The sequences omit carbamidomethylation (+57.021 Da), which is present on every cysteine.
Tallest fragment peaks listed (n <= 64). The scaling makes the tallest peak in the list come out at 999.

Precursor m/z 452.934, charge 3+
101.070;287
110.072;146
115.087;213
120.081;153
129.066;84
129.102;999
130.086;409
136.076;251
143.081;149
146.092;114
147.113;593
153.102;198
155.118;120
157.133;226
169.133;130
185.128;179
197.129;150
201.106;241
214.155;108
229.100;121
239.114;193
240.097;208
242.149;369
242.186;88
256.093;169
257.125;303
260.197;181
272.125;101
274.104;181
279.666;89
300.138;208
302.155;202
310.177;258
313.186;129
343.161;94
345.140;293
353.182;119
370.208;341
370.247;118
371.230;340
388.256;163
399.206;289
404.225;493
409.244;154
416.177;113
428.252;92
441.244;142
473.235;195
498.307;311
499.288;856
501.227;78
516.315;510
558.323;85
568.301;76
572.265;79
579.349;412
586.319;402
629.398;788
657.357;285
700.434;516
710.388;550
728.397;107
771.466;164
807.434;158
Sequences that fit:
#1 LKDSAAAALQQIK [0.99]
Formula: C59H105N17O19
Theoretical neutral mass: 1355.7773 Da
Explained intensity: 57%
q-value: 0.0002
Measured neutral mass: 1355.780 Da
Assignments: 129.102 -> y1-H2O, 499.288 -> y4-NH3, 629.398 -> y5, 147.113 -> y1, 710.388 -> b8-H2O, 700.434 -> y6, 516.315 -> y4, 130.086 -> y1-NH3, 586.319 -> b6, 370.208 -> int. LQQ, 371.230 -> y3-NH3, 498.307 -> y4-H2O, 345.140 -> int. DSAA, 101.070 -> Q immonium, 657.357 -> b7, 274.104 -> int. DSA, 260.197 -> y2, 256.093 -> int. DSA-H2O, 771.466 -> y7, 388.256 -> y3, 441.244 -> int. ALQQ, 313.186 -> int. ALQ, 370.247 -> y3-H2O, 728.397 -> b8, 242.186 -> b2, 558.323 -> a6

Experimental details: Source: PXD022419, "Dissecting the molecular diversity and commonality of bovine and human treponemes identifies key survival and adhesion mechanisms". Experimental condition: organism: Treponema pedis; material: cell pellet. Digestion enzyme: trypsin. Mass spectrometer: Q Exactive.